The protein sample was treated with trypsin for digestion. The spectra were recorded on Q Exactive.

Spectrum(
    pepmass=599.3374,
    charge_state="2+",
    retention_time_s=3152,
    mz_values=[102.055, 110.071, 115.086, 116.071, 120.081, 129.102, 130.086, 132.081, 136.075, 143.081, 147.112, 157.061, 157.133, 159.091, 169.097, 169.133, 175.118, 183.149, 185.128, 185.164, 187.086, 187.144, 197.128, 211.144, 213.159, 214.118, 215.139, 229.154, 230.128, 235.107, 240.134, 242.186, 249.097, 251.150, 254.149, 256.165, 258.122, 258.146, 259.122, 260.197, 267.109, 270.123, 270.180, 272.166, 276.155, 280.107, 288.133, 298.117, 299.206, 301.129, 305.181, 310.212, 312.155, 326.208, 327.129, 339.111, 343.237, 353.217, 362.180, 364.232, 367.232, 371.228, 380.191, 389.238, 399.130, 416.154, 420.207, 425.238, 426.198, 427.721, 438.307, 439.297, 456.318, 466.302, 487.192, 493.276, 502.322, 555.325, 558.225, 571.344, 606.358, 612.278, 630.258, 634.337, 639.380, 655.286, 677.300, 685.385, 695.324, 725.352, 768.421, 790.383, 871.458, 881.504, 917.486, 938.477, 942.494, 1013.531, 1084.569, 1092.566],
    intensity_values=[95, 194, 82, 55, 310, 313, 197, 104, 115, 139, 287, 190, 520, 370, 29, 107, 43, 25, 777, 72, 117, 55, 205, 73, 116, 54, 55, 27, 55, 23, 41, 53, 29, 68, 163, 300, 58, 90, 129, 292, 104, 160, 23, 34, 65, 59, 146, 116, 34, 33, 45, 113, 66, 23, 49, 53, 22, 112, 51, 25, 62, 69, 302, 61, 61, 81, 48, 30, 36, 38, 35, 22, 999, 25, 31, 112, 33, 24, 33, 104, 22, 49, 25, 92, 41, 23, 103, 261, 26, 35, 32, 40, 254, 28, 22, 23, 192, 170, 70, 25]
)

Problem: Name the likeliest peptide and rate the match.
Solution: IAAAWNDPVLK 99%

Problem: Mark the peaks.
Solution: y4+ = 456.318 | b2+ = 185.128 | a2+ = 157.133 | imm. W = 159.091 | y1-H2O+ = 129.102 | b3+ = 256.165 | y2+ = 260.197 | y1+ = 147.112 | y6+ = 685.385 | y7+ = 871.458 | int. PV = 197.128 | y1-NH3+ = 130.086 | y8+ = 942.494 | y9+ = 1013.531 | int. AA = 143.081 | int. VL = 213.159 | int. PVL = 310.212 | int. PV-CO = 169.133 | y5+ = 571.344 | int. AA-CO = 115.086 | int. WND = 416.154 | int. VL-CO = 185.164 | y10+ = 1084.569 | int. DPV = 312.155 | int. AW = 258.122 | int. AW-CO = 230.128 | int. AAA = 214.118 | y2-H2O+ = 242.186 | int. NDP = 327.129 | y7-NH3++ = 427.721 | int. NDPV = 426.198 | y4-H2O+ = 438.307 | int. WN = 301.129 | int. AWND = 487.192 | int. DPVL = 425.238 | b9+ = 938.477
Likely co-fragmented peptide: EWIEHLIEK (2+, m/z 598.82): y2+ = 276.155 | y3+ = 389.238 | y4+ = 502.322 | y5+ = 639.380 | y6+ = 768.421 | y7+ = 881.504